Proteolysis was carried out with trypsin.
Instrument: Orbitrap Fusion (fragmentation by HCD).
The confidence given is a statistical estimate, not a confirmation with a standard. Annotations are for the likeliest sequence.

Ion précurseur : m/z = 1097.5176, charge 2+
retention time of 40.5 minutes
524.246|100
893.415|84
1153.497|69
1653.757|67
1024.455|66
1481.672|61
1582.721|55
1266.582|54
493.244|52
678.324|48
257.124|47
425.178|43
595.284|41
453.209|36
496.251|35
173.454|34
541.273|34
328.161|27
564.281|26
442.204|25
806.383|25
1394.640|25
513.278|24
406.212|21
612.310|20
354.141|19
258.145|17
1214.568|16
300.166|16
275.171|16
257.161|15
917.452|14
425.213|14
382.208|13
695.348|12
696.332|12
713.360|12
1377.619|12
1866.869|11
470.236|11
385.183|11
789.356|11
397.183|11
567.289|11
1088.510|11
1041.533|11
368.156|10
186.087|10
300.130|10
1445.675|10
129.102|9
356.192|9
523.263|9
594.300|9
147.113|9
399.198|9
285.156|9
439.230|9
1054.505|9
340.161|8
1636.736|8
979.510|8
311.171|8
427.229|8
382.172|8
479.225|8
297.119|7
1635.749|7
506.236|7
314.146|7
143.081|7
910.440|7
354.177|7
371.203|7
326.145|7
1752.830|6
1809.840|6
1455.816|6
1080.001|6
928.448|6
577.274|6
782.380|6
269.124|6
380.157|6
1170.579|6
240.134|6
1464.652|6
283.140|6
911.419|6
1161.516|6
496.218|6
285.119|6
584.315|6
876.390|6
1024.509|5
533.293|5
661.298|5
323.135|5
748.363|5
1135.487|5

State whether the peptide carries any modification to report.
No modifications to list.

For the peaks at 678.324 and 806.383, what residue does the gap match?
The step is 128.059; glutamine (Q) has residue mass 128.059 and matches it.

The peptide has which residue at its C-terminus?
K, that is, lysine.

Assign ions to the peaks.
m/z 147.113: y1
m/z 275.171: y2
m/z 406.212: y3
m/z 493.244: y4
m/z 564.281: y5
m/z 678.324: y6
m/z 806.383: y7
m/z 893.415: y8
m/z 1024.455: y9
m/z 1153.497: y10
m/z 1266.582: y11
m/z 1394.640: y12
m/z 1481.672: y13
m/z 1582.721: y14
m/z 1653.757: y15
m/z 1752.830: y16
m/z 1809.840: y17
m/z 1866.869: y18
m/z 143.081: b2
m/z 257.124: b3
m/z 328.161: b4
m/z 385.183: b5
m/z 442.204: b6
m/z 541.273: b7
m/z 612.310: b8
m/z 713.360: b9
m/z 928.448: b11
m/z 1041.533: b12
m/z 1170.579: b13
m/z 129.102: y1-H2O
m/z 257.161: y2-H2O
m/z 258.145: y2-NH3
m/z 661.298: y6-NH3
m/z 789.356: y7-NH3
m/z 876.390: y8-NH3
m/z 1135.487: y10-H2O
m/z 1377.619: y12-NH3
m/z 1464.652: y13-NH3
m/z 1635.749: y15-H2O
m/z 1636.736: y15-NH3
m/z 368.156: b5-NH3
m/z 425.178: b6-NH3
m/z 523.263: b7-H2O
m/z 524.246: b7-NH3
m/z 594.300: b8-H2O
m/z 595.284: b8-NH3
m/z 695.348: b9-H2O
m/z 696.332: b9-NH3
m/z 782.380: b10-H2O
m/z 910.440: b11-H2O
m/z 911.419: b11-NH3
m/z 1024.509: b12-NH3
m/z 300.166: a4
m/z 513.278: a7
m/z 584.315: a8
m/z 1088.510: precursor-H2O^2
m/z 186.087: int AN
m/z 285.156: int AGGV
m/z 300.130: int NAGG
m/z 314.146: int QNA

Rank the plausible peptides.
AANAGGVATSQLEMSQNASMQK, 0.99

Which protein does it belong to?
Glutamate dehydrogenase (gdhA, A0AA86APJ3, Sulfurospirillum multivorans), residues 376 to 397.

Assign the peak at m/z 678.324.
The annotation at m/z 678.324 is y6, which stands for the last 6 residues (NASMQK), charge 1+.